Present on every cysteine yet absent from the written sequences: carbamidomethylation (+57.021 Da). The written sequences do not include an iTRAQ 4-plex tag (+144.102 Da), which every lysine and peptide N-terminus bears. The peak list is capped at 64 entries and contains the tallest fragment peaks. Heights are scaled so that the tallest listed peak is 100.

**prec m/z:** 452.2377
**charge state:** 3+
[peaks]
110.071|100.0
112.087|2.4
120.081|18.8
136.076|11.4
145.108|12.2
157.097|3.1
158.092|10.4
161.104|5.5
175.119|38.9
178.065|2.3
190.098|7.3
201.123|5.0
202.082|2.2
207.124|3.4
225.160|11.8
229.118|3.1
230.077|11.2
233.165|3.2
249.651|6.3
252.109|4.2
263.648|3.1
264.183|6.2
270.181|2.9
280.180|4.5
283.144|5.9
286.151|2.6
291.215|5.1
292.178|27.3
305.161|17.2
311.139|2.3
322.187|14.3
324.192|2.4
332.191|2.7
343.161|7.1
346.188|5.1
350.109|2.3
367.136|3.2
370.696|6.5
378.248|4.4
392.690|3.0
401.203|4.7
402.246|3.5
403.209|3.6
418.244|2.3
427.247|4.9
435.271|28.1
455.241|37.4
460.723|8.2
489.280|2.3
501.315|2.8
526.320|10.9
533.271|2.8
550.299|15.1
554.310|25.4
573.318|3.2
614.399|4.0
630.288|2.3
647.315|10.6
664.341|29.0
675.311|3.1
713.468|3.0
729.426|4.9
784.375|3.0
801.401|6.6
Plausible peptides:
#1 FYVHNDIFR, secure
Chemical formula: C62[13C]3H91N16[15N]O15; Intensity explained: 81%; From protein: Ras GTPase-activating protein-binding protein 1 (G3bp1, P97855); Precursor neutral mass: 1353.691 Da; Residues the ladder does not order: none
Peak assignments: {"imm. H": 110.071, "imm. R-NH3": 112.087, "imm. F": 120.081, "imm. Y": 136.076, "cleaved tag": 145.108, "y1-NH3": 158.092, "y1": 175.119, "int DI-CO": 201.123, "int ND-CO": 202.082, "int DI": 229.118, "int ND": 230.077, "int HN": 252.109, "a1": 264.183, "b1": 292.178, "y2-NH3": 305.161, "y2": 322.187, "int NDI": 343.161, "b4++": 346.188, "int HND": 367.136, "y6-NH3++": 392.690, "y6++": 401.203, "b5++": 403.209, "y3-NH3": 418.244, "a2": 427.247, "y3": 435.271, "b2": 455.241, "b6++": 460.723, "a3": 526.320, "y4-NH3": 533.271, "y4": 550.299, "b3": 554.310, "y5-NH3": 647.315, "y5": 664.341, "y6-NH3": 784.375, "y6": 801.401}

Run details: Species: Mus musculus. Sample details: material: sperm; itraq mix: Cmtm4 knockout and wild type. Peptides were produced with trypsin as the protease. Which instrument? Q Exactive.